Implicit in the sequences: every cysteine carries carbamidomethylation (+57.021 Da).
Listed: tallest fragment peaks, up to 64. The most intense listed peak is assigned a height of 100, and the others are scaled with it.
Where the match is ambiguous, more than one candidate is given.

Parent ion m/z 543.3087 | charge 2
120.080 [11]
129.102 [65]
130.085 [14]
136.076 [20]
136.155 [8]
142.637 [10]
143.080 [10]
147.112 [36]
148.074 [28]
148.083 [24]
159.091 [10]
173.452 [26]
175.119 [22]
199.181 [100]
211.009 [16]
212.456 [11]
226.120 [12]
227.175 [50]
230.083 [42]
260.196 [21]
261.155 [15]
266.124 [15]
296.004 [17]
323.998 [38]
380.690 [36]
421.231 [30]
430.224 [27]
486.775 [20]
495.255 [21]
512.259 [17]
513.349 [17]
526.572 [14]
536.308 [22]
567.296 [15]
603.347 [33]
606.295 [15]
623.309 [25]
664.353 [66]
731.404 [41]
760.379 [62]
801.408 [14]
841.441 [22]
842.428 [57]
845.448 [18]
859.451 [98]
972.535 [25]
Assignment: LLVHQFSNK
How sure: 99%
Elemental formula: C50H80N14O13
Intensity explained: 55%
Bond coverage: 7 of 8
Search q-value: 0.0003
Protein: Nipped-B-like protein (NIPBL, Q6KC79)
Position in protein: 1591-1599
Protein's organism: Homo sapiens
Measured neutral mass: 1084.603 Da
Order not shown by the fragments: F6-S7
What each peak is:
120.080 [11] "immonium F"
129.102 [65] "y1-H2O"
130.085 [14] "y1-NH3"
136.076 [20] "?"
136.155 [8] "?"
142.637 [10] "?"
143.080 [10] "?"
147.112 [36] "y1"
148.074 [28] "?"
148.083 [24] "?"
159.091 [10] "?"
173.452 [26] "?"
175.119 [22] "?"
199.181 [100] "a2"
211.009 [16] "?"
212.456 [11] "?"
226.120 [12] "?"
227.175 [50] "b2"
230.083 [42] "?"
260.196 [21] "?"
261.155 [15] "y2"
266.124 [15] "internal HQ"
296.004 [17] "?"
323.998 [38] "?"
380.690 [36] "y6²⁺"
421.231 [30] "?"
430.224 [27] "y7²⁺"
486.775 [20] "y8²⁺"
495.255 [21] "y4"
512.259 [17] "internal VHQF"
513.349 [17] "?"
526.572 [14] "?"
536.308 [22] "?"
567.296 [15] "?"
603.347 [33] "?"
606.295 [15] "y5-NH3"
623.309 [25] "y5"
664.353 [66] "?"
731.404 [41] "?"
760.379 [62] "y6"
801.408 [14] "?"
841.441 [22] "y7-H2O"
842.428 [57] "y7-NH3"
845.448 [18] "?"
859.451 [98] "y7"
972.535 [25] "y8"

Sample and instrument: Material from Homo sapiens was analysed. The sample was digested using trypsin. The peptide ions were fragmented by HCD; the mass spectrometer was Orbitrap Fusion.